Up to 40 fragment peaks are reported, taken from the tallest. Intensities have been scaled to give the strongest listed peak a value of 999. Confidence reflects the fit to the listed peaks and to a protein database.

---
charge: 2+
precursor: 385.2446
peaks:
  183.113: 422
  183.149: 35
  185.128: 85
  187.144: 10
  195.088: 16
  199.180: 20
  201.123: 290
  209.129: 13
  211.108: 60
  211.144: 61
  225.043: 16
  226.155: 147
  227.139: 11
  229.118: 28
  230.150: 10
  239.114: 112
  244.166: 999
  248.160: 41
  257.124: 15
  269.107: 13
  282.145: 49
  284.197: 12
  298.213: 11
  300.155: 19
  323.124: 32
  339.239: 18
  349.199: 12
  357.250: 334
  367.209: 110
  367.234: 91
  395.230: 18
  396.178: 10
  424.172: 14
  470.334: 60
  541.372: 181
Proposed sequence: EVAIIPK
Probability correct: 98%
Modified residues: none
Calculated monoisotopic mass: 768.4745 Da
Matched intensity: 72%
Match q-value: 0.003
Organism: Saccharomyces cerevisiae
Precursor neutral mass: 768.475 Da
Order not fixed by the main ion series: E1-V2, P6-K7
Peak labels:
244.166  y2
357.250  y3
470.334  y4
541.372  y5
229.118  b2
300.155  b3
226.155  y2-H2O
227.139  y2-NH3
339.239  y3-H2O
211.108  b2-H2O
282.145  b3-H2O
395.230  b4-H2O
201.123  a2
183.149  internal IP-CO
185.128  internal AI
211.144  internal IP
284.197  internal VAI
298.213  internal AII

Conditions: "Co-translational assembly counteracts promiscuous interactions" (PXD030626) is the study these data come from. The sample under study is from Saccharomyces cerevisiae. The sample: material: affinity pull-down eluate. The proteins had been digested by trypsin. The instrument was Orbitrap Fusion Lumos. Peaks come from MaxQuant's processed lists, in which most multiply charged fragments are given as 1+.